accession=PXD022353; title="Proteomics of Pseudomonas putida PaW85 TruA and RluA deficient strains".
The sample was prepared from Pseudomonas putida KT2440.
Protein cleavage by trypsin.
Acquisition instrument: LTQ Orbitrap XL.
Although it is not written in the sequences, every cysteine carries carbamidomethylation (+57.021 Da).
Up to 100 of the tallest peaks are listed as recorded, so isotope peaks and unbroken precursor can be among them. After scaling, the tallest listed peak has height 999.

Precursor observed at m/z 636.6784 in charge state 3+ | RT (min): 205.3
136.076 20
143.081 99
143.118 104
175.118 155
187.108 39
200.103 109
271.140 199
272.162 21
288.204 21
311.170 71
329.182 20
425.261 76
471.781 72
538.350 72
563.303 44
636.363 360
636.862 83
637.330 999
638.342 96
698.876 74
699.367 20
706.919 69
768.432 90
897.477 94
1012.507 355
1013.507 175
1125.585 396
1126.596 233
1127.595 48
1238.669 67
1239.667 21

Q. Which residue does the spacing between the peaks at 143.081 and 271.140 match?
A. It works out to 128.059, which fits glutamine (Q) (residue mass 128.059).

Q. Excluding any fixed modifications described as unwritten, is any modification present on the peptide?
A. None.

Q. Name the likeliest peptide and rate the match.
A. AAQAGLSAILDETELHLR
Confidence: confident, 99%

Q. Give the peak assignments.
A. y(9) at 1125.585 | y(8) at 1012.507 | y(9) M+1 at 1126.596 | b(3) at 271.140 | y(8) M+1 at 1013.507 | y(1) at 175.118 | int AQ at 200.103 | b(2) at 143.081 | y(7) at 897.477 | y(6) at 768.432 | y(3) at 425.261 | y(12)^2 at 698.876 | y(4) at 538.350 | y(10) at 1238.669 | y(9) M+2 at 1127.595 | y(9)^2 at 563.303 | y(10) M+1 at 1239.667 | y(2) at 288.204 | int LSA at 272.162 | int AGLS at 329.182

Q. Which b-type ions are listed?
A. b2 and b3.

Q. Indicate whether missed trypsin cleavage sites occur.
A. Missed cleavages: none.